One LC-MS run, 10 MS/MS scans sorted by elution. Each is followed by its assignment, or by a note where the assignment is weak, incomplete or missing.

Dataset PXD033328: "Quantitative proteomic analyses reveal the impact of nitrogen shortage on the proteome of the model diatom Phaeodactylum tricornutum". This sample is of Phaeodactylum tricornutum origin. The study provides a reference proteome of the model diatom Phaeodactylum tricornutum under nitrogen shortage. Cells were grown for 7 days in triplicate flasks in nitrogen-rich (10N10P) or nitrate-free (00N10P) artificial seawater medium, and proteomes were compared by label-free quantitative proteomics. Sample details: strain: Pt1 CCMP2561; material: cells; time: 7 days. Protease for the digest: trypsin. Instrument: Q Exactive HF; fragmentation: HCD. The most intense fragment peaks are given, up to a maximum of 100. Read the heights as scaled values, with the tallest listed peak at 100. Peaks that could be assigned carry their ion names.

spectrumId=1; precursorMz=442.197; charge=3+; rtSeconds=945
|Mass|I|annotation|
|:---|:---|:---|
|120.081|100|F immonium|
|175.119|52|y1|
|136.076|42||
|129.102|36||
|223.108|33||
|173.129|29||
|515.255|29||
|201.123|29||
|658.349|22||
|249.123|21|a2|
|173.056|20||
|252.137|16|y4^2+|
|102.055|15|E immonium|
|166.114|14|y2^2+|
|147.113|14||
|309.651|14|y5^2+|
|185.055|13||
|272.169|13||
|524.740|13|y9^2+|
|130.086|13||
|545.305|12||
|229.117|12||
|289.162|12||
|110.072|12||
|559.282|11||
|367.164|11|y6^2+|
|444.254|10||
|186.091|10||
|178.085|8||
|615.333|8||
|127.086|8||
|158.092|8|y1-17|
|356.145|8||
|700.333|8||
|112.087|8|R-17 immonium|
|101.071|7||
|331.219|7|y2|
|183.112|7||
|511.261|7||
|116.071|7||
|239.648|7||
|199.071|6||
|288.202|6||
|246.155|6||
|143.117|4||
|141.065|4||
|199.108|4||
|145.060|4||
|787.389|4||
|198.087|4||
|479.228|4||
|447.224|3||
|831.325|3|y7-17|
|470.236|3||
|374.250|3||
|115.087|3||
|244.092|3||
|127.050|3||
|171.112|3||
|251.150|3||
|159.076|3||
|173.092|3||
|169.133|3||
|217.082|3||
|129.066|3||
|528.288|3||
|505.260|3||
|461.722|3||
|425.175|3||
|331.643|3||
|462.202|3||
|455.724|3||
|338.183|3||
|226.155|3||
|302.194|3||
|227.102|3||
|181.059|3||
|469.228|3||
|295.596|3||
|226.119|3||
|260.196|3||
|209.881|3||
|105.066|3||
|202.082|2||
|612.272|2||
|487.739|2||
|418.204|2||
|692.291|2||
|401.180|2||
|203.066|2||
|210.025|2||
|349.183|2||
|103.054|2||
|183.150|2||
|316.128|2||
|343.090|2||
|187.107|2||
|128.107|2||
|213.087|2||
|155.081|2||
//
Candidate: FESIDDDGDRR
Chance of being right: 70%
Runners-up: none of these (confidence 30%)
Neutral mass: 1323.569 Da

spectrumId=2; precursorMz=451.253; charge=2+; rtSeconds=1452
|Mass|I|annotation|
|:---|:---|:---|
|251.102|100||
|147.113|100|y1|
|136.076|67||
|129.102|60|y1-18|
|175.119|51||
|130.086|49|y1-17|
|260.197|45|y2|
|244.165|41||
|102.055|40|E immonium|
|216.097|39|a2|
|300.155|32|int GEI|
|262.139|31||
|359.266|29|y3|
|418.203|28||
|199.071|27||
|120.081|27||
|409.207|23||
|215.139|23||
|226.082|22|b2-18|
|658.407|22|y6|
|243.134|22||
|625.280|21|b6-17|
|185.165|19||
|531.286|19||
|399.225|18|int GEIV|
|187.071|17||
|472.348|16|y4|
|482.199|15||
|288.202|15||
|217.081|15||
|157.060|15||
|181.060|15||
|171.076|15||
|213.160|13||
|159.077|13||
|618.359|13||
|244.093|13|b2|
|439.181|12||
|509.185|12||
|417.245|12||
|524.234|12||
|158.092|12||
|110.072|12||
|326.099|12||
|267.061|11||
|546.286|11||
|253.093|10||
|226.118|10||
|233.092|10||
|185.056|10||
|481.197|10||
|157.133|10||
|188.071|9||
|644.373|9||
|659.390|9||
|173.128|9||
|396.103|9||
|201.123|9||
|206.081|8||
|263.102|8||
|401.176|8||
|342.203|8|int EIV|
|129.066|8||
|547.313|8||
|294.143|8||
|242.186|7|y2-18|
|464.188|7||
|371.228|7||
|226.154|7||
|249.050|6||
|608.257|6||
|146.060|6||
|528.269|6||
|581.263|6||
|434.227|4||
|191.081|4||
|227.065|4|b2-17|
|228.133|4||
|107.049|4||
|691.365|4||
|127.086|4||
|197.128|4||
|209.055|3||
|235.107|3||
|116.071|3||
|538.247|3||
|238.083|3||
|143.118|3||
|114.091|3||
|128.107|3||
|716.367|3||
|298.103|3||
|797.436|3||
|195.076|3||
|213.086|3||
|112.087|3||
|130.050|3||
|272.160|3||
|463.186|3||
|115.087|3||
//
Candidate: NEGEIVLK
Chance of being right: 70%
Runners-up: none of these (confidence 30%)
Neutral mass: 900.491 Da

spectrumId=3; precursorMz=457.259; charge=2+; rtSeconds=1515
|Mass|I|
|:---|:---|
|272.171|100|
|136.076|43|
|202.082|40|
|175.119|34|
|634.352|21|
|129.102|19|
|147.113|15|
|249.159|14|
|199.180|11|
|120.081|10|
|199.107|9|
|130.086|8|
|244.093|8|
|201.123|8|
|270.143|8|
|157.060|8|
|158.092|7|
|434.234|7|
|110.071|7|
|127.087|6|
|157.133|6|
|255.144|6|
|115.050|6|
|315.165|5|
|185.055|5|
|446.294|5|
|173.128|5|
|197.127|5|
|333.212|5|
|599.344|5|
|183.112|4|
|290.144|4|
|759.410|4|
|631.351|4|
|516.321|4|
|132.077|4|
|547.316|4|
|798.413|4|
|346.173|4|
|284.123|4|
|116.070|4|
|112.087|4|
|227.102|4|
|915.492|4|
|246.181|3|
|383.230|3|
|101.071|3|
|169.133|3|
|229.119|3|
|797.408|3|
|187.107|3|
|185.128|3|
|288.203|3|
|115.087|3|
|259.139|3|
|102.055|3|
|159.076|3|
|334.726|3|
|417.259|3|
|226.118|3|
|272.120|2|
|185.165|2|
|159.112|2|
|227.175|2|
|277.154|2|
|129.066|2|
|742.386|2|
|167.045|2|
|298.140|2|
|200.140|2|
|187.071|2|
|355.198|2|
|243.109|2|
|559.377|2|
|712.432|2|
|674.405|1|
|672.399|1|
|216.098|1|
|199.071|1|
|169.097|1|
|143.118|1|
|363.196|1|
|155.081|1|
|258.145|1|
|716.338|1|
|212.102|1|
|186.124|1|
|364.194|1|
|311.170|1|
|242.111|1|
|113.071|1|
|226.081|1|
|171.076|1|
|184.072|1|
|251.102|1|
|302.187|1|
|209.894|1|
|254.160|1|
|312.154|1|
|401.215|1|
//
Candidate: unidentified
Neutral mass: 912.503 Da

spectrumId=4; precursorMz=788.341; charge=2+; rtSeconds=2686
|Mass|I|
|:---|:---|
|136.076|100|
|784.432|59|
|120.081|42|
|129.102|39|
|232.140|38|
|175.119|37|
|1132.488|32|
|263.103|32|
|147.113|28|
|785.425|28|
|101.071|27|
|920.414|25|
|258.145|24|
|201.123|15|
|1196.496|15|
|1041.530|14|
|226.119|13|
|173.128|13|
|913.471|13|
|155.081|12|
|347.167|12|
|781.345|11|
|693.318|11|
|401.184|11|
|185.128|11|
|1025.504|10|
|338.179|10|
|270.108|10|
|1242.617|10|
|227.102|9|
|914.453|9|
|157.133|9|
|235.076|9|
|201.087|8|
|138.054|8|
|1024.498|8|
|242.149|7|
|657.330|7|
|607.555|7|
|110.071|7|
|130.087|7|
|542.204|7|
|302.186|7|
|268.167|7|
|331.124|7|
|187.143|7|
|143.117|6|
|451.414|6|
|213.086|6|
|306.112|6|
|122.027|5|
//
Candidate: unknown
Neutral mass: 1574.667 Da

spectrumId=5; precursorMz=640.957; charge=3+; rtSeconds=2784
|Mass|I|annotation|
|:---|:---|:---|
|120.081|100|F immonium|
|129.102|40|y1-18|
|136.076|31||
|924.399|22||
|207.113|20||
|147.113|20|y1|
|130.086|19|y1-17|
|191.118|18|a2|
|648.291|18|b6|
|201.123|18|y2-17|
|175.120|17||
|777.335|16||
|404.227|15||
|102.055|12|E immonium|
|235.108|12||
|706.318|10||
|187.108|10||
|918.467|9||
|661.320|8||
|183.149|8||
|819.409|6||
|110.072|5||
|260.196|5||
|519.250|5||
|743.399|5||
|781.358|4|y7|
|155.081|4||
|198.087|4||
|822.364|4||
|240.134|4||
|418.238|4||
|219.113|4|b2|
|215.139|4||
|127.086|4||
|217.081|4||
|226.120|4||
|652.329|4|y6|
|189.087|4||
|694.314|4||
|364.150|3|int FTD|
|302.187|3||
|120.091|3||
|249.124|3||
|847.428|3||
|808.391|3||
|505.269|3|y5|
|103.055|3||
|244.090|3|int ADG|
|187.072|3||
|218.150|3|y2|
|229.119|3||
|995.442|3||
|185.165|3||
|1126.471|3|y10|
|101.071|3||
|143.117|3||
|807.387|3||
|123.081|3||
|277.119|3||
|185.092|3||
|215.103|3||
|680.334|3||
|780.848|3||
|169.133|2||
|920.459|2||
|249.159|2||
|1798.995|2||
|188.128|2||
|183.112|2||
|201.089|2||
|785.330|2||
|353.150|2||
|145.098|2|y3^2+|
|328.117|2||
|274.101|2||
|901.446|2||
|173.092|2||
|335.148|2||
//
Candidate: FADGEKFTDEEFSEAAK
Chance of being right: 90%
Formula: C85H121N19O32
Calculated monoisotopic mass: 1919.8425 Da
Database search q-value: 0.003
Neutral mass: 1919.849 Da

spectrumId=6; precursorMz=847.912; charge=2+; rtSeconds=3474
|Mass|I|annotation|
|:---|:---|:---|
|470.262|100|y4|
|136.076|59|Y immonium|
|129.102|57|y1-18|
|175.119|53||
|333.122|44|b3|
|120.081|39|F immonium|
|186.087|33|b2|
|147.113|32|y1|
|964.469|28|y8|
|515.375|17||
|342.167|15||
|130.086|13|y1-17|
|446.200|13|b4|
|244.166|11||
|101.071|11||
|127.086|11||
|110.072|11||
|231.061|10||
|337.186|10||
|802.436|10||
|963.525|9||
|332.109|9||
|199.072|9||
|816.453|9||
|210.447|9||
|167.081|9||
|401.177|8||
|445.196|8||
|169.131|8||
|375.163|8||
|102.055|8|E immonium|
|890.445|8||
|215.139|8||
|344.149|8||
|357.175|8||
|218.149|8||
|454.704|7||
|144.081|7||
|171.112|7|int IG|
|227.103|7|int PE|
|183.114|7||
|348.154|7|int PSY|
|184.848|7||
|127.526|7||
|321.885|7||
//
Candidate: ANM(+15.99)IIGDPSYFPPEK
Chance of being right: 60%
Runners-up: none of these (confidence 40%)
Neutral mass: 1693.809 Da

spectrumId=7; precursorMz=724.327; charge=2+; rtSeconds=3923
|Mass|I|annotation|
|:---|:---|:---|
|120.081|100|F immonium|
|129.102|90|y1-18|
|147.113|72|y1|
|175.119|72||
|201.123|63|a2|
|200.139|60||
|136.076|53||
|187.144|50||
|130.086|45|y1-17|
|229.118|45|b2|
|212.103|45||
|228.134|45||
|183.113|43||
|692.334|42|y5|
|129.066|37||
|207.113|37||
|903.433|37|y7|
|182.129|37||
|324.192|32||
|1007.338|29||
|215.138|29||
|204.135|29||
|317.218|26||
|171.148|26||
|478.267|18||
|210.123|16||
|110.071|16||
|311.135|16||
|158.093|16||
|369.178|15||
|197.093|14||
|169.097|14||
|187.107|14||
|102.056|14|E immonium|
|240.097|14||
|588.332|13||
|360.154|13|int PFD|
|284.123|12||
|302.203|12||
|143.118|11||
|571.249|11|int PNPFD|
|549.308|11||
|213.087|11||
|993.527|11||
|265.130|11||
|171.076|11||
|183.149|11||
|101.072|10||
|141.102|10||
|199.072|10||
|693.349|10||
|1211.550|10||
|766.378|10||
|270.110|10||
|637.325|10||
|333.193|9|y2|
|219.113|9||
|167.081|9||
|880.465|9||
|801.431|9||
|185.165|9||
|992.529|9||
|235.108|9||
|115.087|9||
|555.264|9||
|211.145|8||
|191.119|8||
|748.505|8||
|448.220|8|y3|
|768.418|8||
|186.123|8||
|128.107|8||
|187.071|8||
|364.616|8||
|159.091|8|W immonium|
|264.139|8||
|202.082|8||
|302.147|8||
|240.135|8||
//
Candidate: VESNDPNPFDWK
Chance of being right: 85%
Runners-up: none of these (confidence 15%)
Formula: C65H90N16O22
Calculated monoisotopic mass: 1446.6416 Da
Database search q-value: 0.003
Neutral mass: 1446.639 Da

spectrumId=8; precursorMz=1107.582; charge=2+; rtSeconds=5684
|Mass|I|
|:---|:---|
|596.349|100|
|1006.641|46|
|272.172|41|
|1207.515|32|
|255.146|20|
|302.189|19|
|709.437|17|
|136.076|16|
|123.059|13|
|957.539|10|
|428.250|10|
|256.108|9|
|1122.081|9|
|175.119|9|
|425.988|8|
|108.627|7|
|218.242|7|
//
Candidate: unassigned
Neutral mass: 2213.149 Da

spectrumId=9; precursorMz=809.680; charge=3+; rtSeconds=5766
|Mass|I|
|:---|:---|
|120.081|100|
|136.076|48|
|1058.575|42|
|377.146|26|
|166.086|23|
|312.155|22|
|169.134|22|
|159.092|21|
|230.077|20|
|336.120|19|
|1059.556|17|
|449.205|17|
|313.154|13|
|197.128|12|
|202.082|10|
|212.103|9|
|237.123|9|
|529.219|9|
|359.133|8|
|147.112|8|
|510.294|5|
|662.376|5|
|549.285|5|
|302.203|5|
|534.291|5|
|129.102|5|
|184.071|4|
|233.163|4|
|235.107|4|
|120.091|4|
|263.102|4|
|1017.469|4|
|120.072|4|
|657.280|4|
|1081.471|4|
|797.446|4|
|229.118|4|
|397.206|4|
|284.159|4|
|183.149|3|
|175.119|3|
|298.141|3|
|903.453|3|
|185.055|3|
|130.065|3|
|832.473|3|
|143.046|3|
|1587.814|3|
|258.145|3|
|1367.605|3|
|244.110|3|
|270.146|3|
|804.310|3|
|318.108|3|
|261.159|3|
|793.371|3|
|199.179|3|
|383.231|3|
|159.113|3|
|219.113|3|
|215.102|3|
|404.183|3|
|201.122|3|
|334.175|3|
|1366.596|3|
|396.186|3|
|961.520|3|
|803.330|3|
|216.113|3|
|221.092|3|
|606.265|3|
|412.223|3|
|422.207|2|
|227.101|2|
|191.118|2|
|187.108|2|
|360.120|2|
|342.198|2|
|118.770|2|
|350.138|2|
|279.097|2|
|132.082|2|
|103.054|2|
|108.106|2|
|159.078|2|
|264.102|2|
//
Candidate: no reliable match
Neutral mass: 2426.018 Da

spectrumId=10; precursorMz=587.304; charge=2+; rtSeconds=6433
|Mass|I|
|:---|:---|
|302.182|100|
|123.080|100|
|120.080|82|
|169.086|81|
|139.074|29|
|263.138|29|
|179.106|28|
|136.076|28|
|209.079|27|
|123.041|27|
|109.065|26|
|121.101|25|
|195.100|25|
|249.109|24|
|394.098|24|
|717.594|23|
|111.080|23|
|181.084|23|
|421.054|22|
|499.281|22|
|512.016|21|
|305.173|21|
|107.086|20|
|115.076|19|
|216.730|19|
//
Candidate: not identified
Neutral mass: 1172.593 Da